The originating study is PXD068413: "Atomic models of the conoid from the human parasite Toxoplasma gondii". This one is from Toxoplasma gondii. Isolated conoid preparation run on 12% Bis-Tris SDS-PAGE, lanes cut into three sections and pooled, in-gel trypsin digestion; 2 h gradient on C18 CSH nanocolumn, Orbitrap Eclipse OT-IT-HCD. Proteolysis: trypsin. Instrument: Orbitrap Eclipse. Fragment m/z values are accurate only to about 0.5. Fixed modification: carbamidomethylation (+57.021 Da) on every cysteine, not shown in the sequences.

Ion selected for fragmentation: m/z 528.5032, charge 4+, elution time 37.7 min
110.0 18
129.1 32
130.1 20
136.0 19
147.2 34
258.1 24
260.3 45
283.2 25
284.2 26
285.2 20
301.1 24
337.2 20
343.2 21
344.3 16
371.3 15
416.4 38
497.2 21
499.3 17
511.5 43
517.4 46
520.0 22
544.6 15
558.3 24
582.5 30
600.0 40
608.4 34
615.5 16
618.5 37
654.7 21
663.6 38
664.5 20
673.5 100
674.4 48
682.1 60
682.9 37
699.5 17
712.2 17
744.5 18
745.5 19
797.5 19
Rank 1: TREGNDLYHEM[Oxidation]MTTGVIK, more likely than not; or TREGNDLYHEMM[Oxidation]TTGVIK, less likely
From protein: ATP synthase subunit beta (ATPB, A0A125YYY5) | Location: 261-278 | Observed mass: 2109.984 Da
Peak annotations under the best match:
110.0 18 imm H
129.1 32 y1-H2O
130.1 20 ?
136.0 19 imm Y
147.2 34 y1
258.1 24 b2
260.3 45 y2
283.2 25 ?
284.2 26 ?
285.2 20 ?
301.1 24 ?
337.2 20 b6++
343.2 21 ?
344.3 16 ?
371.3 15 ?
416.4 38 y4
497.2 21 ?
499.3 17 ?
511.5 43 ?
517.4 46 y5
520.0 22 ?
544.6 15 ?
558.3 24 b5
582.5 30 ?
600.0 40 ?
608.4 34 b10++
615.5 16 ?
618.5 37 y6
654.7 21 ?
663.6 38 y11++
664.5 20 ?
673.5 100 ?
674.4 48 ?
682.1 60 b11++
682.9 37 ?
699.5 17 ?
712.2 17 ?
744.5 18 ?
745.5 19 ?
797.5 19 ?